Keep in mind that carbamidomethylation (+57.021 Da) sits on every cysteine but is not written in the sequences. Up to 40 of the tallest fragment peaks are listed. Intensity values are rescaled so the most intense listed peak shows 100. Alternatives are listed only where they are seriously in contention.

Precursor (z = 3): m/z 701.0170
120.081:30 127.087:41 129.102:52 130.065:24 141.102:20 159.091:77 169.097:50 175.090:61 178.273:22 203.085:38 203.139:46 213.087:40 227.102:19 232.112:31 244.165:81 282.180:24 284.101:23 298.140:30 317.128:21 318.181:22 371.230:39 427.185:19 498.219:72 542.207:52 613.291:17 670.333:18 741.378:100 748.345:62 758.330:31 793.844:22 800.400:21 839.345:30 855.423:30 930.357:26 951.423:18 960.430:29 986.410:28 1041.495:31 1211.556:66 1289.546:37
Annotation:
758.330 y7
1211.556 y12
670.333 y13++
800.400 y15++
203.085 b2
175.090 a2
120.081 imm. F
Best candidate: AMEGIFIKPGADLSTGHDEL
Probability: 90%
Modifications: none | Molecular formula: C92H145N23O31S | Calculated monoisotopic mass: 2100.0198 Da | Share of listed intensity explained: 18% | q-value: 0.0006 | Source protein: Stromal cell-derived factor 2-like protein 1 (Sdf2l1, Q9ESP1) | Order not shown by the fragments: A1-M2, E3-I5, F6-I7, P9-L13, S14-L20

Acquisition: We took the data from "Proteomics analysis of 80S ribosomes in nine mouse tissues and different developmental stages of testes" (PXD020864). Derived from Mus musculus. 80S monosomes isolated; proteins extracted in urea buffer, trypsin digested, desalted on tC18 Sep-Pak; nanoLC (Easy-nLC 1200, PepMap C18 trap and 25 cm analytical column) coupled to Orbitrap Fusion Lumos. Experimental condition: material: liver; time: adult; extract: 80S ribosome (monosome) proteins. The proteins were cleaved with trypsin. For these measurements the instrument was Orbitrap Fusion Lumos and fragmentation was done by HCD.